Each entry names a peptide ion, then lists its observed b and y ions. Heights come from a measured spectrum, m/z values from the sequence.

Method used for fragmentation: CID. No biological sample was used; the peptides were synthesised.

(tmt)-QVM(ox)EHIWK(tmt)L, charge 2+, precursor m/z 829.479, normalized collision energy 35
- 358.23	240 = b1
- 457.30	90 = b2
- 489.36	210 = y2
- 527.82	20 = y6^2
- 585.30	50 = b7^2
- 601.33	60 = y7^2
- 604.33	90 = b3
- 650.87	100 = y8^2
- 675.44	620 = y3
- 733.38	190 = b4
- 763.93	1000 = b8^2
- 788.52	430 = y4
- 870.43	150 = b5
- 925.58	320 = y5
- 983.52	230 = b6
- 1054.62	120 = y6
- 1169.60	190 = b7
- 1201.66	90 = y7
- 1300.73	190 = y8

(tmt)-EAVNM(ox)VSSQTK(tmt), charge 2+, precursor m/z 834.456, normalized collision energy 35
- 359.21	600 = b1
- 376.28	400 = y1
- 430.25	400 = b2
- 477.32	400 = y2
- 529.32	800 = b3
- 605.38	200 = y3
- 643.36	400 = b4
- 692.41	400 = y4
- 779.45	1000 = y5
- 790.40	400 = b5
- 878.51	400 = y6
- 889.47	400 = b6
- 1139.59	600 = y8
- 1309.70	200 = y10

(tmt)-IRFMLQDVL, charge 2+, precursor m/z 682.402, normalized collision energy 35
- 509.81	50 = b6^2
- 567.32	1000 = b7^2
- 616.85	340 = b8^2
- 890.55	20 = b5
- 1018.61	20 = b6
- 1133.63	20 = b7

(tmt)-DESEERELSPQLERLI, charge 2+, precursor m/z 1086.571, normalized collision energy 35
- 345.20	40 = b1
- 401.29	40 = y3
- 474.24	40 = b2
- 530.33	10 = y4
- 561.27	20 = b3
- 643.41	20 = y5
- 677.40	60 = y11^2
- 690.31	90 = b4
- 741.92	120 = y12^2
- 765.37	30 = b11^2
- 819.36	90 = b5
- 821.91	30 = b12^2
- 849.95	220 = y14^2
- 868.53	90 = y7
- 886.43	60 = b13^2
- 914.48	1000 = y15^2
- 955.56	200 = y8
- 964.48	180 = b14^2
- 975.46	40 = b6
- 1021.02	190 = b15^2
- 1068.64	190 = y9
- 1104.50	30 = b7
- 1197.68	60 = y10
- 1217.58	30 = b8
- 1304.62	20 = b9
- 1353.78	90 = y11
- 1482.83	60 = y12
- 1529.73	10 = b11
- 1642.81	10 = b12
- 1698.90	10 = y14
- 1771.85	50 = b13
- 1827.94	10 = y15

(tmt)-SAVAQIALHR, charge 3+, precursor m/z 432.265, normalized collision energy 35
- 175.12	100 = y1
- 388.24	100 = b2
- 425.26	370 = y3
- 487.31	590 = b3
- 489.80	10 = y9^2
- 496.30	1000 = y4
- 558.34	330 = b4
- 560.84	90 = b9^2
- 609.38	420 = y5
- 686.40	690 = b5
- 737.44	40 = y6
- 799.49	50 = b6
- 870.52	30 = b7
- 983.61	20 = b8

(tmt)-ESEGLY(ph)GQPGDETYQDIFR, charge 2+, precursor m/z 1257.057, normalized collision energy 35
- 359.21	30 = b1
- 435.27	180 = y3
- 446.24	60 = b2
- 550.30	110 = y4
- 575.29	240 = b3
- 593.77	10 = y9^2
- 632.31	100 = b4
- 670.81	20 = y11^2
- 678.36	70 = y5
- 734.84	10 = y12^2
- 745.39	130 = b5
- 841.42	90 = y6
- 884.86	20 = y14^2
- 941.41	30 = y15^2
- 942.47	210 = y7
- 969.92	30 = y16^2
- 988.42	230 = b6
- 1034.44	40 = y17^2
- 1045.44	120 = b7
- 1071.51	860 = y8
- 1077.95	490 = y18^2
- 1173.50	940 = b8
- 1186.54	260 = y9
- 1243.56	40 = y10
- 1270.56	40 = b9
- 1327.58	50 = b10
- 1340.61	1000 = y11
- 1442.60	450 = b11
- 1468.67	10 = y12
- 1525.69	190 = y13
- 1571.65	80 = b12
- 1672.69	10 = b13
- 1768.72	90 = y14
- 1835.76	20 = b14
- 1881.81	20 = y15
- 1938.83	230 = y16
- 1963.82	30 = b15

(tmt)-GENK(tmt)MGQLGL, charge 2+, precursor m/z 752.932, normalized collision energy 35
- 287.19	10 = b1
- 416.23	70 = b2
- 430.27	30 = y4
- 509.79	190 = b5^2
- 530.28	40 = b3
- 538.30	80 = b6^2
- 602.33	1000 = b7^2
- 618.33	20 = y6
- 658.87	690 = b8^2
- 687.38	780 = b9^2
- 887.54	40 = b4
- 975.59	40 = y7
- 1018.58	40 = b5
- 1075.60	30 = b6
- 1089.63	70 = y8
- 1203.66	20 = b7
- 1218.67	20 = y9

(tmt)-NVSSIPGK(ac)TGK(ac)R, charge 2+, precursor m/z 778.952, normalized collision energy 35
- 344.21	180 = b1
- 345.22	30 = y2
- 402.25	30 = y3
- 443.28	150 = b2
- 503.29	50 = y4
- 530.31	120 = b3
- 617.35	400 = b4
- 673.40	30 = y5
- 730.42	570 = y6
- 827.47	1000 = y7
- 884.50	20 = b7
- 940.56	90 = y8
- 1027.59	160 = y9
- 1054.61	60 = b8
- 1114.62	330 = y10
- 1155.66	30 = b9
- 1212.68	10 = b10
- 1213.69	100 = y11
- 1382.78	60 = b11

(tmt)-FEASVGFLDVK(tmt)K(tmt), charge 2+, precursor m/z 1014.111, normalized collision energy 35
- 376.28	110 = y1
- 377.24	80 = b1
- 506.28	260 = b2
- 577.32	200 = b3
- 604.39	20 = y6^2
- 632.91	50 = y7^2
- 664.35	330 = b4
- 682.44	40 = y8^2
- 725.96	50 = y9^2
- 733.53	240 = y2
- 761.47	100 = y10^2
- 763.42	210 = b5
- 820.44	210 = b6
- 826.48	170 = b11^2
- 832.60	1000 = y3
- 947.63	270 = y4
- 967.51	220 = b7
- 1060.71	180 = y5
- 1080.59	140 = b8
- 1195.62	770 = b9
- 1207.78	140 = y6
- 1264.80	580 = y7
- 1294.69	90 = b10
- 1363.87	120 = y8
- 1450.90	160 = y9
- 1521.94	160 = y10
- 1650.98	70 = y11
- 1651.95	100 = b11

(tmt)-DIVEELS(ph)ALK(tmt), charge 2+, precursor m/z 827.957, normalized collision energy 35
- 345.20	226 = b1
- 376.28	785 = y1
- 458.28	183 = b2
- 485.26	75 = y6^2
- 489.36	301 = y2
- 549.79	11 = y7^2
- 557.35	236 = b3
- 560.40	505 = y3
- 599.32	97 = y8^2
- 655.86	1000 = y9^2
- 686.39	280 = b4
- 727.40	194 = y4
- 815.43	226 = b5
- 840.48	32 = y5
- 928.52	290 = b6
- 969.52	86 = y6
- 1095.52	22 = b7
- 1098.56	43 = y7
- 1166.55	22 = b8
- 1197.63	86 = y8
- 1279.64	151 = b9
- 1310.72	65 = y9

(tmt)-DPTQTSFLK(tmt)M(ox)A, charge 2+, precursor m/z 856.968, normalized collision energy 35
- 345.20	760 = b1
- 471.27	10 = y6^2
- 543.30	70 = b3
- 594.35	100 = y3
- 671.36	150 = b4
- 684.87	70 = y10^2
- 707.43	70 = y4
- 738.93	1000 = b9^2
- 772.40	110 = b5
- 812.44	270 = b10^2
- 859.44	40 = b6
- 941.53	140 = y6
- 1006.50	130 = b7
- 1042.58	130 = y7
- 1119.59	210 = b8
- 1170.64	50 = y8
- 1271.69	10 = y9
- 1368.74	740 = y10
- 1476.85	10 = b9

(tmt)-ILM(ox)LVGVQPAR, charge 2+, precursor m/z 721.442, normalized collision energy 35
- 314.18	19 = y6^2
- 343.25	796 = b1
- 456.34	463 = b2
- 471.27	185 = y4
- 570.34	74 = y5
- 603.37	278 = b3
- 627.36	648 = y6
- 726.43	204 = y7
- 815.53	333 = b5
- 839.51	259 = y8
- 872.55	111 = b6
- 971.62	259 = b7
- 986.55	241 = y9
- 1099.67	1000 = b8
- 1267.76	111 = b10

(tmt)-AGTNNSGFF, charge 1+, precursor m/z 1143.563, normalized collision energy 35
- 459.28	10 = b3
- 573.32	160 = b4
- 687.36	440 = b5
- 774.39	320 = b6
- 786.34	10 = y7
- 831.42	510 = b7
- 978.48	1000 = b8